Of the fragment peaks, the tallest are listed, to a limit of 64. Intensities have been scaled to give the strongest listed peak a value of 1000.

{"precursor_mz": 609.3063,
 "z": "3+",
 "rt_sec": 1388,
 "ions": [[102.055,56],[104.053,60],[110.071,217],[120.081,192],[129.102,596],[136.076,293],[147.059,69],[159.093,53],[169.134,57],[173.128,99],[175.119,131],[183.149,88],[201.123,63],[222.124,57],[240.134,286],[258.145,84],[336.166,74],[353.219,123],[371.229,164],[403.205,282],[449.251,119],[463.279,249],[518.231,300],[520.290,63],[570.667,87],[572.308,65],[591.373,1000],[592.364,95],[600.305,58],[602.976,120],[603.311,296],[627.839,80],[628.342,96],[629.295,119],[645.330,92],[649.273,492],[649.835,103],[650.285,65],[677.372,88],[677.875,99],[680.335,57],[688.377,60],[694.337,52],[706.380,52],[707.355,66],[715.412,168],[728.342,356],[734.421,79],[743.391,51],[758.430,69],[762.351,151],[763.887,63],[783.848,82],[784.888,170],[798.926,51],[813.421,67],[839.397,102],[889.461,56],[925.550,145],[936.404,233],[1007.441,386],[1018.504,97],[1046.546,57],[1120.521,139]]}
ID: EKLPTHIAC[Propionamide]IMDGNGR, 90%
Formula: C76H128N24O24S2
Theoretical neutral mass: 1824.8975 Da
Precursor mass error: -0.2 ppm
Share of listed intensity explained: 44%
Bonds covered: 11 of 15
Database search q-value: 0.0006
From protein: Isoprenyl transferase (Amuc_1193, B2URD3)
Location: 7-22
Organism: Akkermansia muciniphila
Measured neutral mass: 1824.897 Da
Order not shown by the fragments: E1-K2, P4-T5, G13-G15
Assigned peaks: a1 at 102.055, immonium M at 104.053, immonium H at 110.071, y1 at 175.119, b2-H2O at 240.134, b2 at 258.145, PTH internal at 336.166, b3-H2O at 353.219, b3 at 371.229, y4 at 403.205, LPTH internal at 449.251, y5 at 518.231, PTHIA internal at 520.290, y11^2 at 629.295, y6 at 649.273, b6-H2O at 688.377, PTHIAC[Propionamide] internal at 694.337, y13^2 at 728.342, y7 at 762.351, y14^2 at 784.888, y8 at 936.404, y9 at 1007.441, b9-H2O at 1046.546, y10 at 1120.521

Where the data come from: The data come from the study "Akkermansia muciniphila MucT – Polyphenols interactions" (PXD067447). This sample is of Akkermansia muciniphila ATCC BAA-835 origin. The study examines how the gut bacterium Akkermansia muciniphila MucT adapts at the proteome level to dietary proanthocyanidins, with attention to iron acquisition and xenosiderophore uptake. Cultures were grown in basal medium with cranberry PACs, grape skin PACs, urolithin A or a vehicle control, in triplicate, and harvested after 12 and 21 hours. Conditions of this sample: strain: MucT (ATCC BAA-835); material: cells; medium: basal medium; treatment: vehicle control; time: 21 h. Digestion enzyme: trypsin. Instrument used: Orbitrap Exploris 480. Fragmentation used: HCD.